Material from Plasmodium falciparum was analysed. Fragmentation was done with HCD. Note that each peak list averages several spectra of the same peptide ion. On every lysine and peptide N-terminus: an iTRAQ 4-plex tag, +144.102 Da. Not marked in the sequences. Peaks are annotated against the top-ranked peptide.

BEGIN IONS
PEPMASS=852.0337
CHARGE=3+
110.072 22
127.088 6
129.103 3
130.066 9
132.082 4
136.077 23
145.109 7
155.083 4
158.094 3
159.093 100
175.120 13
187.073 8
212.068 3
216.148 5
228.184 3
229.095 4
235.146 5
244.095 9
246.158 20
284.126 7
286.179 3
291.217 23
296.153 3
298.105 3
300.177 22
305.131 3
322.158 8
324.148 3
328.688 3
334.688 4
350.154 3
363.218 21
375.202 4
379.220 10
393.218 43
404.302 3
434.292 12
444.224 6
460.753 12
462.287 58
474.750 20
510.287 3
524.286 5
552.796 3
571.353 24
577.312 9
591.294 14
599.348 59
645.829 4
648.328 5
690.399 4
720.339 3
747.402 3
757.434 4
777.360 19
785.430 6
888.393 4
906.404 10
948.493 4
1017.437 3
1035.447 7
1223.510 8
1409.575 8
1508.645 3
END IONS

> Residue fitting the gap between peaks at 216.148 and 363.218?
The spacing comes out at 147.070. That corresponds to phenylalanine (F), residue mass 147.068.

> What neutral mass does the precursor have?
2553.079 Da, obtained as 3 × (m/z − 1.00728).

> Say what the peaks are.
immonium W (159.093), b4 (599.348), b3 (462.287), b5++ (393.218), a4 (571.353), immonium Y (136.077), immonium H (110.072), b4++ (300.177), b2 (363.218), y2 (246.158), b6++ (474.750), y7-H3PO4 (777.360), y5-H3PO4 (591.294), y1 (175.120), a3 (434.292), y8-H3PO4 (906.404), int(GEG) (244.095), y13-H3PO4 (1409.575), int(GE) (187.073), y11-H3PO4 (1223.510), int(WY-CO) (322.158), intact tag (145.109), y9-H3PO4 (1035.447), b5 (785.430), y4-H3PO4 (444.224), b7++ (524.286), b1 (216.148), b10++ (645.829), b6 (948.493), y3 (375.202), a5 (757.434), int(HW) (324.148), int(WY) (350.154), y1-NH3 (158.094), y6-H3PO4 (720.339), y14-H3PO4 (1508.645), b8++ (552.796), y5-H3PO4++ (296.153)

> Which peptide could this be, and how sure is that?
  AFVHWYVGEGMEEGEFS[Phospho]EAR - almost certain, 99%

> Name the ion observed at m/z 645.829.
You are looking at b10++ at m/z 645.829, which corresponds to the first 10 residues (AFVHWYVGEG), charge 2+.

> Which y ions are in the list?
y1, y2 and y3.

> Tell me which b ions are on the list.
b1, b2, b3, b4, b5, b6, b7, b8 and b10.